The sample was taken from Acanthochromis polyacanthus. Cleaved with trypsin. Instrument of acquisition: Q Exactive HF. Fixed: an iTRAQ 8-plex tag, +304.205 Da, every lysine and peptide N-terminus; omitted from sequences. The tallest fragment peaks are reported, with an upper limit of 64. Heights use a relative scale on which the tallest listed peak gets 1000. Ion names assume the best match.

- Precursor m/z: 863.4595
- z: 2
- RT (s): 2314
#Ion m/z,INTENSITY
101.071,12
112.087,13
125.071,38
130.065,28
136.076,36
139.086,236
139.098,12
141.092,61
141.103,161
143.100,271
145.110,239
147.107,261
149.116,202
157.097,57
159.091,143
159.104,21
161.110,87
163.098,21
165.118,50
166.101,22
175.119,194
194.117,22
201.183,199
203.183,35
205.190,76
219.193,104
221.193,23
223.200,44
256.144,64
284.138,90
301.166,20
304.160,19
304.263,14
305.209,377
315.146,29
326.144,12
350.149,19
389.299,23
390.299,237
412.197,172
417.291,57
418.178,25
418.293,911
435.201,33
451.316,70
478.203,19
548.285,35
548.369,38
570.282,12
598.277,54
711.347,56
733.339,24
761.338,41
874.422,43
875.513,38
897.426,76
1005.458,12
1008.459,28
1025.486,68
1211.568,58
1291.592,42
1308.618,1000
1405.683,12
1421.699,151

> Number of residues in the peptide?
10 amino acid residues.

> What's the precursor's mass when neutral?
Multiplying (m/z − 1.00728) by 2 gives a neutral mass of 1724.904 Da.

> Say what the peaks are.
y1 +R	175.119
y2 +E	304.160
y3 +M	435.201
y4 +L	548.285
y5 +Y	711.347
y6 +W	897.426
y7 +Q	1025.486
y8 +W	1211.568
y9 +P	1308.618
b1 +I	418.293
y3-NH3	418.178
y7-NH3	1008.459
y9-NH3	1291.592
a1	390.299
int(PW-CO)	256.144
int(PW)	284.138
int(WQ)	315.146
int(WY)	350.149
int(PWQ)	412.197
int(PWQW)	598.277
int(PWQWY)	761.338
int(PWQWYL)	874.422
imm Q	101.071
imm R-NH3	112.087
imm Y	136.076
imm W	159.091
whole tag	305.209

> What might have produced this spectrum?
1. IPWQWYLMER (99%)

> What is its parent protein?
NADH dehydrogenase [ubiquinone] 1 alpha subcomplex subunit 1 (A0A3Q1EYG8), residues 41 to 50.

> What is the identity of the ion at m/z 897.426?
The ion at m/z 897.426 is y6, corresponding to the last 6 residues (WYLMER), charge 1+.